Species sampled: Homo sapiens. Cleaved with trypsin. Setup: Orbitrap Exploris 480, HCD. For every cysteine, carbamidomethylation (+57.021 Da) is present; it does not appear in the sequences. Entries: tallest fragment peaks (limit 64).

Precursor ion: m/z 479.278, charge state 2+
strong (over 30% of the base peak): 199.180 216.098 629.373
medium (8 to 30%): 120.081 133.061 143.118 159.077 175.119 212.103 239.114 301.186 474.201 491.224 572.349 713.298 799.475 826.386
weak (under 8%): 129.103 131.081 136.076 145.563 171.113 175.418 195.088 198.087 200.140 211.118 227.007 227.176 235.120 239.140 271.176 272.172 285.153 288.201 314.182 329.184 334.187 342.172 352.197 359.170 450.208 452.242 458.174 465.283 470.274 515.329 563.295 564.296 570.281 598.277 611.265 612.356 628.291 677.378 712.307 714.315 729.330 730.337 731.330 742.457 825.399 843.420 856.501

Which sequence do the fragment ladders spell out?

With a charge of 2+, the precursor at m/z 479.278 amounts to 956.541 Da as a neutral molecule.

The y ions, taken from the C-terminus, build up from water plus a proton (19.018):
y1 175.119: +156.101 = R
y2 288.201: +113.082 = L/I
y(n) 515.329: +227.128 = a gap, perhaps A + R, or L/I + N, or Q + V
y(n) 629.373: +114.044 = N
y(n) 742.457: +113.084 = L/I
y(n) 856.501: +114.044 = N
Intact peptide (MH+) less the final y ion: 101.05 = T

Series: b; read from: N-terminus; start: a proton (1.007):
b2 216.098: +215.091 = a gap, perhaps N + T, or Q + S
b3 329.184: +113.086 = L/I

Reading, N- to C-terminus: TNLN(227.128 Da)LR (unresolved stretches are given as masses). Mass does not tell L from I, so L stands for either.

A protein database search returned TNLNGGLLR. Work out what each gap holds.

GGL accounts for the 227.128 gap (calc. 227.127).
The peptide's calculated mass is 956.540 Da.

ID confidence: 99%
Ions assigned:
  175.119 y1
  198.087 b2-H2O
  216.098 b2
  271.176 y2-NH3
  285.153 int LNG
  288.201 y2
  301.186 a3
  329.184 b3
  470.274 precursor-H2O(2+)
  515.329 y5
  629.373 y6
  742.457 y7
  856.501 y8